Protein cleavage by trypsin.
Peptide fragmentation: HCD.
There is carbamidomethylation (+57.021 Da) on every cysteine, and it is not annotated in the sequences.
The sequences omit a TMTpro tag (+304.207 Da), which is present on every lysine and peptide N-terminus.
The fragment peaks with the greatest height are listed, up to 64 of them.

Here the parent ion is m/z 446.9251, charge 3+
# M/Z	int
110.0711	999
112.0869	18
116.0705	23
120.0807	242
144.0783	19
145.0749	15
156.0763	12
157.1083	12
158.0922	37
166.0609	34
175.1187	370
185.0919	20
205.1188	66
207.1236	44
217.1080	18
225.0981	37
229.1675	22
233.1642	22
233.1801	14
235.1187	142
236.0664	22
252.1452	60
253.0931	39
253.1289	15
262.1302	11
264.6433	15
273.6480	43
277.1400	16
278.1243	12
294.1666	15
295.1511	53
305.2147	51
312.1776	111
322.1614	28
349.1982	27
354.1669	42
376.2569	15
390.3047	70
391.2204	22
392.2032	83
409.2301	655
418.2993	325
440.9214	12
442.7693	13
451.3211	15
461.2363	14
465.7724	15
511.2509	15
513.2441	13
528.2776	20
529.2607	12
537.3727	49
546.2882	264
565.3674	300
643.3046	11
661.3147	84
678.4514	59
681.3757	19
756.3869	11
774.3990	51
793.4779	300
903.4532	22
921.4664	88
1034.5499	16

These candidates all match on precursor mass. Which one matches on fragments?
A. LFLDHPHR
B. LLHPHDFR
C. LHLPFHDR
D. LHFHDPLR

Final answer: A, LFLDHPHR. Match counts for b and y ions: 15 for A, 4 for B, 4 for C and 4 for D.

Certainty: confident, 99%
Ions assigned: y1 (175.12); y2 (312.18); y3 (409.23); y3^2 (205.12); y4 (546.29); y4^2 (273.65); y5 (661.31); y6 (774.40); y7 (921.47); y7^2 (461.24); b1 (418.30); b2 (565.37); b3 (678.45); b4 (793.48); b5^2 (465.77); y1-18 (157.11); y1-17 (158.09); y2-18 (294.17); y2-17 (295.15); y3-18 (391.22); y3-17 (392.20); y4-18 (528.28); y4-17 (529.26); y5-18 (643.30); y6-18 (756.39); y7-18 (903.45); a1 (390.30); a2 (537.37); precursor-18^3 (440.92); int(HP-28) (207.12); int(DH-28) (225.10); int(HP) (235.12); int(DH) (253.09); int(FLDH) (513.24); imm(H) (110.07); imm(R-17) (112.09); imm(F) (120.08); tag ion (305.21)